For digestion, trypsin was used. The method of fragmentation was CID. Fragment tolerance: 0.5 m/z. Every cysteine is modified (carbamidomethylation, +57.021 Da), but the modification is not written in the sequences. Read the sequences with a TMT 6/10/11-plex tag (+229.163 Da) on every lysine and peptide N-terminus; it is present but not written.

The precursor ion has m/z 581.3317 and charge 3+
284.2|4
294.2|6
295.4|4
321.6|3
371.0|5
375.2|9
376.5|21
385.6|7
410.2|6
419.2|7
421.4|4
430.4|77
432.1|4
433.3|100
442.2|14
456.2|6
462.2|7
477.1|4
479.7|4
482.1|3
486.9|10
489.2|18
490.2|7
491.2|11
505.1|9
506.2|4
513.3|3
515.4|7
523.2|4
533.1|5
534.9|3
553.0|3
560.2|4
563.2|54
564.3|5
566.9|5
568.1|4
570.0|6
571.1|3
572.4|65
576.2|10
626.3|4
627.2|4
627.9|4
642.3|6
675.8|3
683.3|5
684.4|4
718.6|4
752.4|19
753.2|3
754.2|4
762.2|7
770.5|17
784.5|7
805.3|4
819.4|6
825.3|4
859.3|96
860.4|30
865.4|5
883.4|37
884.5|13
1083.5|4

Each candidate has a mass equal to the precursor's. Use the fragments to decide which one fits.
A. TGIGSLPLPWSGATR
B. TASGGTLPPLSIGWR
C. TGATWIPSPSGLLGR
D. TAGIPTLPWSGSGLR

The answer is D. Tally of matched b and y ions: 1 for A, 3 for B, 6 for C and 11 for D.

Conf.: 99%
Identified fragments:
y4 432.1
y5 489.2
y6 576.2
y7 762.2
y8 859.3
y8^2 430.4
y9^2 486.9
y12^2 642.3
b4 572.4
b6 770.5
b7 883.4
b7^2 442.2
b8^2 491.2
b6-H2O 752.4
b7-H2O^2 433.3
y5 13C 490.2
b6-H2O 13C 753.2
y8 13C 860.4
b7 13C 884.5